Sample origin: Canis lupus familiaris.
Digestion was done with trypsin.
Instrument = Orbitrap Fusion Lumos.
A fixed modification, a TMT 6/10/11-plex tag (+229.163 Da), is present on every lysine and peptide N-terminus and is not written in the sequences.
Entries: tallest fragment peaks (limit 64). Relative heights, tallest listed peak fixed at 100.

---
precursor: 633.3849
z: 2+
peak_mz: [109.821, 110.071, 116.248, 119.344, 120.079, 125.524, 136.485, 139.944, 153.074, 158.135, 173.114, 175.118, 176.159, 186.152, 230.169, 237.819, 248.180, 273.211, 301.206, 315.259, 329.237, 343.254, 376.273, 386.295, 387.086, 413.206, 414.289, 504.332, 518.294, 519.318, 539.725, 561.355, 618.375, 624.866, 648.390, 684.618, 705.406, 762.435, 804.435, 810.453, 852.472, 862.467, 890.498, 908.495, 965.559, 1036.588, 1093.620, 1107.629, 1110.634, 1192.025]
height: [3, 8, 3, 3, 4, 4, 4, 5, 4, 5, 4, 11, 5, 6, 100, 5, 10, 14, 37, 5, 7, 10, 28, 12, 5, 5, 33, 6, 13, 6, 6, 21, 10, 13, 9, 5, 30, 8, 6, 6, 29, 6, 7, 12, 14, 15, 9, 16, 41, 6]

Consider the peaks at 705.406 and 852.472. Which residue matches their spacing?
The residue mass of phenylalanine (F) is 147.068, which matches the gap of 147.066.

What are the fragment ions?
120.079 is imm(F), 230.169 is whole tag, 273.211 is a1, 301.206 is b1, 376.273 is y1, 386.295 is a2, 414.289 is b2, 504.332 is y2, 561.355 is b3, 618.375 is y3, 624.866 is precursor-NH3^2, 648.390 is b4, 705.406 is y4, 762.435 is b5, 852.472 is y5, 890.498 is b6, 965.559 is y6

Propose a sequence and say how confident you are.
AIFSNQK 99%

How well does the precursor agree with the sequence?
Taking 633.3845 as the calculated m/z, the error equals +0.6 ppm.

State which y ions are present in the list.
y1, y2, y3, y4, y5 and y6.

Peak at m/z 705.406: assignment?
m/z 705.406 is due to y4, that is, the last 4 residues (SNQK), charge 1+.